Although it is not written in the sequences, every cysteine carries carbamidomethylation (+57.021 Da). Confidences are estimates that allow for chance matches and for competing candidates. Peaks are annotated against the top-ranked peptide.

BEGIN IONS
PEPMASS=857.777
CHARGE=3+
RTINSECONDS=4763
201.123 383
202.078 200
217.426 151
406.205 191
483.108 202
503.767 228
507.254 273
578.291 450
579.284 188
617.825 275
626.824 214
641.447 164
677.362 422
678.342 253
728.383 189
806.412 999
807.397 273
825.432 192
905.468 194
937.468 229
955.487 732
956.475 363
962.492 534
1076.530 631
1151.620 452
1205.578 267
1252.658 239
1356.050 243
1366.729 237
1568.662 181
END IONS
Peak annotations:
* 406.205 = y4
* 507.254 = y5
* 578.291 = y6
* 677.362 = y7
* 806.412 = y8
* 905.468 = y9
* 962.492 = y10
* 1076.530 = y11
* 1205.578 = y12
* 955.487 = b9
* 1151.620 = b11
* 1252.658 = b12
* 626.824 = b12++
* 937.468 = b9-H2O
* 617.825 = b12-H2O++
* 201.123 = a2
Putative peptide: EVPIRSDSAPVTLENGVEVATGSSR via the M+1 peak (99%)
PTMs: none
Chemical formula: C107H180N32O41
Calculated mass: 2569.2984 Da
Bond coverage: 12 of 24
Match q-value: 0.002
Taxon: Ramazzottius varieornatus
Observed mass: 2570.309 Da (M+1 peak)

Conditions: Species listed for the study: Ramazzottius varieornatus and Hypsibius exemplaris. Sample details: material: storage cells; treatment: starved 48 h. Proteins were subjected to digestion with trypsin. How were the spectra acquired? On Orbitrap Exploris 480, using HCD.